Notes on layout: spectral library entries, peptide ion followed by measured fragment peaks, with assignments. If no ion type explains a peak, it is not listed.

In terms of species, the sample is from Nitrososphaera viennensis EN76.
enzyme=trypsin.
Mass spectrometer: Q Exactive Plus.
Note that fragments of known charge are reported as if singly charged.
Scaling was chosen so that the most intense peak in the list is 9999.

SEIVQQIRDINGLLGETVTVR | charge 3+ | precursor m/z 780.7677
- 175.119, 738 <y1>
- 189.087, 1384 <a2>
- 217.082, 4560 <b2>
- 228.135, 290 <internal VQ>
- 330.166, 3435 <b3>
- 375.235, 466 <y3>
- 429.233, 843 <b4>
- 474.304, 508 <y4>
- 575.351, 1861 <y5>
- 704.393, 1362 <y6>
- 761.415, 9999 <y7>
- 874.499, 6127 <y8>
- 925.485, 538 <b17-NH3 2+>
- 987.580, 349 <y9>
- 1044.605, 1186 <y10>
- 1069.564, 1439 <b9>
- 1154.656, 456 <a10>
- 1158.646, 1553 <y11>
- 1182.652, 680 <b10>
- 1296.700, 340 <b11>
- 1353.710, 2795 <b12>
- 1466.799, 1084 <b13>
- 1542.858, 1164 <y14>
- 1655.943, 1310 <y15>
- 1766.983, 479 <y16-NH3>
- 1784.005, 1240 <y16>
- 1895.039, 1316 <y17-NH3>
- 1912.064, 3620 <y17>
- 1993.106, 590 <y18-H2O>
- 2011.130, 4143 <y18>
- 2124.211, 1543 <y19>
Estimated probability: 0.99

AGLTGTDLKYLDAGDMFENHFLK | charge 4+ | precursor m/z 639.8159
- 187.144, 657 <internal LT-CO>
- 197.129, 1557 <internal LT-H2O>
- 201.123, 744 <internal DL-CO>
- 215.140, 2329 <internal LT>
- 229.118, 984 <internal DL>
- 242.149, 2629 <b3>
- 244.092, 998 <internal EN>
- 260.197, 1014 <y2>
- 325.187, 766 <b4-H2O>
- 343.199, 980 <b4>
- 375.151, 2311 <internal TGTD>
- 387.187, 765 <internal GTDL>
- 407.268, 1961 <y3>
- 528.219, 640 <internal FENH>
- 544.321, 771 <y4>
- 590.775, 671 <y9 2+>
- 654.804, 705 <y11 2+>
- 658.366, 3481 <y5>
- 787.415, 4863 <y6>
- 850.395, 676 <y14 2+>
- 876.434, 755 <b17-H2O 2+>
- 916.471, 654 <y7-H2O>
- 934.477, 9999 <y7>
- 1065.517, 4848 <y8>
- 1237.571, 1990 <y10>
- 1423.625, 1027 <y12>
Estimated probability: 0.99